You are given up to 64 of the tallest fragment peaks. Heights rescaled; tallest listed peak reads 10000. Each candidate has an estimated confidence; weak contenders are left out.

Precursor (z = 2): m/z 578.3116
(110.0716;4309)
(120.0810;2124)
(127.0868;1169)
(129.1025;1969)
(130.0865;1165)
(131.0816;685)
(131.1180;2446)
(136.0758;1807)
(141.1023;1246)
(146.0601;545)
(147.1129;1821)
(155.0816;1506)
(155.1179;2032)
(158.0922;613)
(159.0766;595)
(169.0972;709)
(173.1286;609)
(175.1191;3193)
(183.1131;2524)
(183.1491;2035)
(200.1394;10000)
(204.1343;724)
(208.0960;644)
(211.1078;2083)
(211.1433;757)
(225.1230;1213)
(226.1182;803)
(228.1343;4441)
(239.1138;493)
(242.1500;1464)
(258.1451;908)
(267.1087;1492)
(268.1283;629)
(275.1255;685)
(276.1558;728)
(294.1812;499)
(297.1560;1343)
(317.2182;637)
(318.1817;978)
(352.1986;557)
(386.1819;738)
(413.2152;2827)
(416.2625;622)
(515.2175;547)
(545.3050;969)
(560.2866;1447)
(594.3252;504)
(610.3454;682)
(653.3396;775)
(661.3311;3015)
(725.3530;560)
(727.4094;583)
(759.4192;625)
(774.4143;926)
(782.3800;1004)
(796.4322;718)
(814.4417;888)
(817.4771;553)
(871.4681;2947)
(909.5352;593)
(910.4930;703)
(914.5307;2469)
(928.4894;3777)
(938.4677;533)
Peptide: NLGPITFHEK
Certainty: 99%
Chemical formula: C53H82N14O15
Theoretical neutral mass: 1154.6084 Da
Precursor error: +0.2 ppm
Matched intensity: 57%
Fragment ions: 110.0716 [H immonium], 120.0810 [F immonium], 127.0868 [int GP-CO], 129.1025 [y(1)-H2O], 130.0865 [y(1)-NH3], 147.1129 [y(1)], 155.0816 [int GP], 183.1491 [int PI-CO], 200.1394 [a(2)], 211.1078 [b(2)-NH3], 211.1433 [int PI], 228.1343 [b(2)], 239.1138 [int HE-CO], 258.1451 [y(2)-H2O], 267.1087 [int HE], 268.1283 [b(3)-NH3], 276.1558 [y(2)], 386.1819 [int TFH], 413.2152 [y(3)], 560.2866 [y(4)], 661.3311 [y(5)], 774.4143 [y(6)], 871.4681 [y(7)], 928.4894 [y(8)]

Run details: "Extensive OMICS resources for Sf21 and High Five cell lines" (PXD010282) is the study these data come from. Organisms in this study: Spodoptera frugiperda and Trichoplusia ni. Conditions of this sample: strain: Sf21; material: cells; extract: tryptic peptides, high pH reversed-phase prefractionated; method: MaxQuant Andromeda peak list, HCD FTMS. Proteins were digested with trypsin. Note that fragments of known charge are reported as if singly charged.